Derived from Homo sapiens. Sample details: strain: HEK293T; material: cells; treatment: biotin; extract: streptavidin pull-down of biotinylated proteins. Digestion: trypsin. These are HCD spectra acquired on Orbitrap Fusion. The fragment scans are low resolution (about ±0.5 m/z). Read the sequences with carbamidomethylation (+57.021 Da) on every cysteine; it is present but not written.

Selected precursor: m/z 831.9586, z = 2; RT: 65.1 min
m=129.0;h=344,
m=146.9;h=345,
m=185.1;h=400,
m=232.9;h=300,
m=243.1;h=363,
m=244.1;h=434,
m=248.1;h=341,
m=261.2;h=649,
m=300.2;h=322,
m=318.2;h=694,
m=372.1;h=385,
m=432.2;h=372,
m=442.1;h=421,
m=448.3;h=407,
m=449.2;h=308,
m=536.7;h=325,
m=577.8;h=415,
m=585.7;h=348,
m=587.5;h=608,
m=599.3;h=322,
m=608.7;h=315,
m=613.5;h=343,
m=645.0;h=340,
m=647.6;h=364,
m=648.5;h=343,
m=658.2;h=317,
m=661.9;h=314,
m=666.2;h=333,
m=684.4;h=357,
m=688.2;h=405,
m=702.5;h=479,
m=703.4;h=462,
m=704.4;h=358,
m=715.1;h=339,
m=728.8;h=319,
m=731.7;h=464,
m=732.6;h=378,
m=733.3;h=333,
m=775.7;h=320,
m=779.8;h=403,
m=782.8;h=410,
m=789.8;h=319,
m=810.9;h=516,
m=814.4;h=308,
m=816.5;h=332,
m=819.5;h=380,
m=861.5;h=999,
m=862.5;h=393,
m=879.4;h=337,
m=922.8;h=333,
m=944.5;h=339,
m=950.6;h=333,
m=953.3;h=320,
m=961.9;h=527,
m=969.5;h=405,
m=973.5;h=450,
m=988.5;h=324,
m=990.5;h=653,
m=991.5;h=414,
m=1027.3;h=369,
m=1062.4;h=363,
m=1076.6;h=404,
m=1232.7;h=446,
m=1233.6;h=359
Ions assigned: [(248.1, "y2"), (261.2, "b2"), (300.2, "b3-18"), (318.2, "b3"), (448.3, "y4"), (861.5, "y9"), (862.5, "y9 isotope"), (990.5, "y10"), (991.5, "y10 isotope"), (1232.7, "y12"), (1233.6, "y12 isotope")]
Likeliest peptide: FLGINQEGGVSIVTTK
Match confidence: probable
Modified residues: none; Calculated mass: 1661.8988 Da; Order taken from the database: F1-L2, N5-Q6, G8-I12, V13-T14, T15-K16